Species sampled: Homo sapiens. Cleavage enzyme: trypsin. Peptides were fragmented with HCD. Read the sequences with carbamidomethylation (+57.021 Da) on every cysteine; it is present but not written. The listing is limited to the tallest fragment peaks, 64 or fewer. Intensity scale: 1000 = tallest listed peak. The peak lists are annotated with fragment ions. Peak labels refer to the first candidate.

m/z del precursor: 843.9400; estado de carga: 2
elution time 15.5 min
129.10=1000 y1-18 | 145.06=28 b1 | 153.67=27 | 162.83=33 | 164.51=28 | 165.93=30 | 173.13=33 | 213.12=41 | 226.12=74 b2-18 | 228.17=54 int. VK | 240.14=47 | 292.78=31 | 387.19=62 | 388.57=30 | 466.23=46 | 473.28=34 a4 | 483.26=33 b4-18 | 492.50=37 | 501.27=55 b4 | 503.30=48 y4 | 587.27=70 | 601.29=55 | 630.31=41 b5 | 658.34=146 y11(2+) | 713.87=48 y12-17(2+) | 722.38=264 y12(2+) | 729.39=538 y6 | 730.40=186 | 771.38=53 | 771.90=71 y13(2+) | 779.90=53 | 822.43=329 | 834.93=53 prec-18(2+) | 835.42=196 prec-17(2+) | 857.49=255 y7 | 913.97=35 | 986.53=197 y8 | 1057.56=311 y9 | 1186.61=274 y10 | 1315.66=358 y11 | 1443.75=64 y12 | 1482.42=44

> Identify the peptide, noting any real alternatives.
(+43.01)-TVKEEAEKPEREAK
Est. probability: 99%
Next best: none found